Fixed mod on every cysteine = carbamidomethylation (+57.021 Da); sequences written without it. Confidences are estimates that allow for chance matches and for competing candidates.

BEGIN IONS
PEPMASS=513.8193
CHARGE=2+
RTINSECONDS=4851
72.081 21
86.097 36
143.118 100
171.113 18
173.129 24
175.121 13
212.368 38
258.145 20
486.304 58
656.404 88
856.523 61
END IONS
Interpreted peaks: {"V immonium": 72.08, "L/I immonium": 86.10, "a2": 143.12, "b2": 171.11, "y1": 175.12, "b3": 258.15, "y4": 486.30, "y6": 656.40, "y8": 856.52}
Call: AVSLGLPTLR
Probability correct: 99%
Chemical formula: C46H83N13O13
Intensity explained: 87%
Cleavages seen: 5 of 9
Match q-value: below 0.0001

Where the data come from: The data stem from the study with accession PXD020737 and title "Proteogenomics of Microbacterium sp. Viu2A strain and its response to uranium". The specimen is from Microbacterium sp. The sample was digested using trypsin. Acquisition instrument: Q Exactive HF.